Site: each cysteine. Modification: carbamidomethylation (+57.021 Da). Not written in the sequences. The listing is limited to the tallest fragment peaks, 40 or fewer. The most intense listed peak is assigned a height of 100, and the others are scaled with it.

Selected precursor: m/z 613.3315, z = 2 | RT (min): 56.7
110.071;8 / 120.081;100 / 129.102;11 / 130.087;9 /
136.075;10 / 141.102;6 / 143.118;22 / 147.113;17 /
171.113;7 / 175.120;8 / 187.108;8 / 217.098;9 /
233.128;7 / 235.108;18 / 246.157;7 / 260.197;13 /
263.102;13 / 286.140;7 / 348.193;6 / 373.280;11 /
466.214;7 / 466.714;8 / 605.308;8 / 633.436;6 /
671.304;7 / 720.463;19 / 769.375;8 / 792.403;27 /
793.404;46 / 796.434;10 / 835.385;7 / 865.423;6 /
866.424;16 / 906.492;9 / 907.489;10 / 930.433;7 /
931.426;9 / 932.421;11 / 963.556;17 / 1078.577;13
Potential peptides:
  FDNESFLILK, 90%
Theoretical neutral mass: 1224.6390 Da | Precursor mass error: +7.7 ppm | Intensity explained: 46% | Order not shown by the fragments: N3-E4, F6-L7
Ion assignments: Imm-F at 120.081, y(1)-H2O at 129.102, y(1)-NH3 at 130.087, y(1) at 147.113, a(2) at 235.108, y(2) at 260.197, b(2) at 263.102, SFL internal at 348.193, y(3) at 373.280, y(5) at 633.436, y(6) at 720.463, y(8) at 963.556, y(9) at 1078.577

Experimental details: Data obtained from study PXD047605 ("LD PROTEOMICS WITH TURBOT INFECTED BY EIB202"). Sample species: Scophthalmus maximus. Conditions of this sample: material: liver lipid droplets; time: 48 hours post-injection; treatment: PBS injection (control). For digestion, trypsin was used. Spectra were acquired by HCD fragmentation; the instrument was Q Exactive HF.